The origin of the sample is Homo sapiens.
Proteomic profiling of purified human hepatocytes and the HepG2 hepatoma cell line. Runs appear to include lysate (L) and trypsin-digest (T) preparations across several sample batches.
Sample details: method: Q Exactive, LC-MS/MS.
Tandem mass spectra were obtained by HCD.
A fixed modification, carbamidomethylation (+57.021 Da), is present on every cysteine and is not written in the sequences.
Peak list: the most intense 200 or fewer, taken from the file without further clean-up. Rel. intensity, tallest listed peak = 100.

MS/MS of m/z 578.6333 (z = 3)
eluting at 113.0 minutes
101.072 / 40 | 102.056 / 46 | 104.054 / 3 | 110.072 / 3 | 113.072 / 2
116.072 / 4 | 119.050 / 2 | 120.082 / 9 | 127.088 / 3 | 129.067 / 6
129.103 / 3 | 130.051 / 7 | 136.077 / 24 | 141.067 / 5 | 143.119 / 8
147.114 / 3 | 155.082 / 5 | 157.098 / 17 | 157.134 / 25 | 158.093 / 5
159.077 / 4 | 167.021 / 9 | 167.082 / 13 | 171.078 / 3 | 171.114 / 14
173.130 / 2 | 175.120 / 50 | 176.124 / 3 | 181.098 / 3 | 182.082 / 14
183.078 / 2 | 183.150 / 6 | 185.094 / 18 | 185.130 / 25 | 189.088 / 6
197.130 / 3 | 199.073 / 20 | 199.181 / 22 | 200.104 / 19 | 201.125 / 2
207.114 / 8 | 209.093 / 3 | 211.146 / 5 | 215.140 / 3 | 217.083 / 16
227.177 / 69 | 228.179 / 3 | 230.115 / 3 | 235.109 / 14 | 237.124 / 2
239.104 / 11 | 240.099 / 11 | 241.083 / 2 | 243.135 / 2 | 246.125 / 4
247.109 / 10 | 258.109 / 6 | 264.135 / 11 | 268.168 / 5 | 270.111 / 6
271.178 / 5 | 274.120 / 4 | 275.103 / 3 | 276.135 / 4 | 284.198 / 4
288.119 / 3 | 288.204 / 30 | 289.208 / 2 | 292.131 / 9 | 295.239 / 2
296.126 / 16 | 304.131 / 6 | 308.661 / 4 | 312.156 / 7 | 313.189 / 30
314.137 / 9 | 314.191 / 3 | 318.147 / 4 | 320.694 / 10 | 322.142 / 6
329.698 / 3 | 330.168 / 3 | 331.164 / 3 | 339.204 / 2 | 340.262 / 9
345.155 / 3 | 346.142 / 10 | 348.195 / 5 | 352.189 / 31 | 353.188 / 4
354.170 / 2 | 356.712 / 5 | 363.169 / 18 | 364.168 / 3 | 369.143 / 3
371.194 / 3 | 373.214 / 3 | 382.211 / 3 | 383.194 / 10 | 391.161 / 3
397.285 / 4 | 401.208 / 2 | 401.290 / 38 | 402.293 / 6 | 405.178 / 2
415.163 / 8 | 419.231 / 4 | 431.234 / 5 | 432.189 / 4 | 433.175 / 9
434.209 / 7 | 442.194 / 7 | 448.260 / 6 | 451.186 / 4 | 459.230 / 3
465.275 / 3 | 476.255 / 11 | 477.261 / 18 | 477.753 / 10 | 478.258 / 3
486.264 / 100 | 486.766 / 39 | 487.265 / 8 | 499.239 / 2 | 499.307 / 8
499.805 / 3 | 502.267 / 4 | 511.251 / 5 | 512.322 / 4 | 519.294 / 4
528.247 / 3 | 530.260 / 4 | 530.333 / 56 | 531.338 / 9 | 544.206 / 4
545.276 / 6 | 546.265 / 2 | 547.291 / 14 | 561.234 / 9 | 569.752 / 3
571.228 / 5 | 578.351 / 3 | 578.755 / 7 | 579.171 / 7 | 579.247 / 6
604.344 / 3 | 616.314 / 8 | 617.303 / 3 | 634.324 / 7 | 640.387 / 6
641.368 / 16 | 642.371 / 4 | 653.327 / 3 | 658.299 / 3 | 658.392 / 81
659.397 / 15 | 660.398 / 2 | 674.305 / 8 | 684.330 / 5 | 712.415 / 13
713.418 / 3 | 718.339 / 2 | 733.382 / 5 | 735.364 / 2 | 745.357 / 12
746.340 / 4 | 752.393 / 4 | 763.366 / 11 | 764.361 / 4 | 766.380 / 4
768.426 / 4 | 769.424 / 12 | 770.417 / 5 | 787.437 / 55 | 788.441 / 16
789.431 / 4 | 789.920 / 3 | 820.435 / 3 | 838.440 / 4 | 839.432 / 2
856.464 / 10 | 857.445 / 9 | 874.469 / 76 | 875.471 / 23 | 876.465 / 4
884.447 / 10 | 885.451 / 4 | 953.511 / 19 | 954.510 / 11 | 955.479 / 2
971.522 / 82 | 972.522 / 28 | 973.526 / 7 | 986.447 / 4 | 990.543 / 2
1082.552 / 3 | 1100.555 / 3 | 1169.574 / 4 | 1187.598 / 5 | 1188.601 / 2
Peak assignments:
m/z 486.264: y8++
m/z 971.522: y8
m/z 658.392: y5
m/z 874.469: y7
m/z 227.177: internal-LL
m/z 530.333: y4
m/z 787.437: y6
m/z 175.120: y1
m/z 102.056: E immonium
m/z 101.072: Q immonium
m/z 486.766: y8++ isotope
m/z 401.290: y3
m/z 313.189: b3
m/z 288.204: y2
m/z 972.522: y8 isotope
m/z 157.134: a2
m/z 185.130: b2
m/z 136.077: Y immonium
m/z 875.471: y7 isotope
m/z 199.181: internal-LL-CO
m/z 199.073: internal-SE-H2O
m/z 953.511: y8-H2O
m/z 200.104: internal-AQ
m/z 477.261: y8-H2O++
m/z 185.094: internal-PS
m/z 363.169: internal-AQY
m/z 157.098: internal-PS-CO
m/z 641.368: y5-NH3
m/z 217.083: internal-SE
m/z 788.441: y6 isotope
m/z 296.126: internal-SEP-H2O
m/z 659.397: y5 isotope
m/z 547.291: b5
m/z 235.109: internal-YA
m/z 167.082: internal-PS-H2O
m/z 745.357: b7-H2O
m/z 769.424: y6-H2O
m/z 954.510: y8-H2O isotope
m/z 476.255: b4
m/z 240.099: internal-EQ-H2O
m/z 264.135: internal-QY-CO
m/z 763.366: b7
m/z 477.753: y8-NH3++
m/z 856.464: y7-H2O
m/z 320.694: y5-H2O++
m/z 531.338: y4 isotope
m/z 857.445: y7-NH3
m/z 314.137: internal-SEP
m/z 292.131: internal-QY
m/z 616.314: b6-H2O
m/z 207.114: internal-YA-CO
m/z 487.265: y8++ 2nd isotope
m/z 434.209: internal-AQYA
m/z 634.324: b6
m/z 973.526: y8 2nd isotope
m/z 442.194: internal-PSEQ
m/z 258.109: internal-EQ
m/z 189.088: internal-SE-CO
m/z 322.142: internal-YAS
m/z 270.111: internal-ASE-H2O
m/z 402.293: y3 isotope
m/z 640.387: y5-H2O
m/z 448.260: a4
m/z 304.131: internal-YAS-H2O
m/z 141.067: internal-AS-H2O
m/z 271.178: y2-NH3
m/z 1187.598: y10
m/z 158.093: y1-NH3
m/z 770.417: y6-NH3
m/z 746.340: b7-NH3
m/z 159.077: internal-AS
m/z 766.380: y13-H2O++
m/z 519.294: a5
m/z 512.322: y4-H2O
m/z 451.186: internal-YASE
m/z 642.371: y5-NH3 isotope
m/z 530.260: b5-NH3
m/z 228.179: internal-LL isotope
m/z 371.194: internal-QEL
m/z 617.303: b6-NH3
m/z 1082.552: y9-H2O
m/z 314.191: b3 isotope
m/z 176.124: y1 isotope
m/z 478.258: y8-NH3++ isotope
m/z 288.119: internal-ASE
m/z 215.140: internal-EL-CO
m/z 230.115: internal-EQ-CO
m/z 459.230: b4-NH3
m/z 329.698: y5++
m/z 243.135: internal-EL
m/z 660.398: y5 2nd isotope
m/z 1188.601: y10 isotope
m/z 289.208: y2 isotope
Putative IDs:
#1 LAQYASEPSEQELLR	0.99
PTMs: none; Calculated mass: 1732.8632 Da; Mass error: +8.6 ppm; Explained intensity: 75%; Precursor neutral mass: 1732.878 Da; Residues whose order the peaks leave open: L1-A2